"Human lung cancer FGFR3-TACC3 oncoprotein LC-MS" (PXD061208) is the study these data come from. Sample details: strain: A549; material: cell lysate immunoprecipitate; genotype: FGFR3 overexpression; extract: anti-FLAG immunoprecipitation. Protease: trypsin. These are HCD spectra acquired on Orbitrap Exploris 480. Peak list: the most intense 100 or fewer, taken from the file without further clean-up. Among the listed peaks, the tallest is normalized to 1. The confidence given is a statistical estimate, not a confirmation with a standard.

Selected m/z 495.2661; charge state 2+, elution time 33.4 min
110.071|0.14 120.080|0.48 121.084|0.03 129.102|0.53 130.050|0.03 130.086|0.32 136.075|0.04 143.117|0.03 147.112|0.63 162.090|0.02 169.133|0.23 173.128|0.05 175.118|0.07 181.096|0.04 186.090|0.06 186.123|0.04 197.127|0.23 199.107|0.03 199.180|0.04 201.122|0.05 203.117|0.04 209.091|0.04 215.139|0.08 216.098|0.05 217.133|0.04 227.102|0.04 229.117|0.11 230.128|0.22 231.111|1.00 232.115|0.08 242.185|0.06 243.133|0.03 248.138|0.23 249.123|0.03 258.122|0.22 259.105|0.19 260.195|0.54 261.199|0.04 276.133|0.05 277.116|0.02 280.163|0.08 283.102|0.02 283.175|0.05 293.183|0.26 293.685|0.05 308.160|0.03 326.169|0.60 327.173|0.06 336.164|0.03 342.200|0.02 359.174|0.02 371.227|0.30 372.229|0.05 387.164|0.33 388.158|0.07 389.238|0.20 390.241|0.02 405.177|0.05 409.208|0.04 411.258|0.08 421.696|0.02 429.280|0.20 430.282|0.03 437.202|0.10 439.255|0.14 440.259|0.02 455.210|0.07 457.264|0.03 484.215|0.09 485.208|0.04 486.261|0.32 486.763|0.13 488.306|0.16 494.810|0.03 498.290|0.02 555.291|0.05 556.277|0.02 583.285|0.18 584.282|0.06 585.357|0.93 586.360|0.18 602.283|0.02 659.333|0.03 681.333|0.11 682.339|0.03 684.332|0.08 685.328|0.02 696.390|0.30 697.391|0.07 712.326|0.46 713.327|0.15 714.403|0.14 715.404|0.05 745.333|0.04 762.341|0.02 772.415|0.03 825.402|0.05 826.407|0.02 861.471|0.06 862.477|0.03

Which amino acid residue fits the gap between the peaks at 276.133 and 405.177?
A residue mass of 129.043, that of glutamate (E), matches the observed gap of 129.044.

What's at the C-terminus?
That is lysine (K).

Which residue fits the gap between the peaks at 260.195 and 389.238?
Gap 129.043: glutamate (E), residue mass 129.043.

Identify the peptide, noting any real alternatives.
* QFEPVEIK, probability 99%

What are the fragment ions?
585.36,y5
147.11,y1
326.17,int. EPV
260.20,y2
129.10,y1-H2O
120.08,imm(F)
712.33,b6-H2O
387.16,b3-H2O
130.09,y1-NH3
486.26,parent-H2O++
371.23,y3-H2O
696.39,y6-H2O
293.18,y5++
169.13,int. PV-CO
197.13,int. PV
248.14,a2
258.12,b2-H2O
389.24,y3
259.11,b2-NH3
586.36,y5 iso1
583.29,b5-H2O
488.31,y4
713.33,b6-H2O iso1
439.26,int. PVEI
714.40,y6
486.76,parent-H2O++ iso1
229.12,int. VE
484.22,b4-H2O
215.14,int. EI-CO
697.39,y6-H2O iso1
455.21,int. EPVE
861.47,y7
327.17,int. EPV iso1
584.28,b5-H2O iso1
242.19,y2-H2O
715.40,y6 iso1
825.40,b7-H2O
201.12,int. VE-CO
276.13,b2
293.69,y5++ iso1
372.23,y3-H2O iso1
405.18,b3
227.10,int. EP
261.20,y2 iso1
209.09,int. EP-H2O
249.12,int. FE-CO
199.11,int. EP-CO
243.13,int. EI
121.08,imm(F) iso1
308.16,int. EPV-H2O
862.48,y7 iso1
390.24,y3 iso1
277.12,int. FE
826.41,b7-H2O iso1
440.26,int. PVEI iso1
342.20,int. VEI

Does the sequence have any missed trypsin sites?
None were missed.

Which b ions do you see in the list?
b2 and b3.

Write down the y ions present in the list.
y1, y2, y3, y4, y5, y6 and y7.

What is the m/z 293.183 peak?
Ion y5++ is the peak at m/z 293.183: the last 5 residues (PVEIK), charge 2+.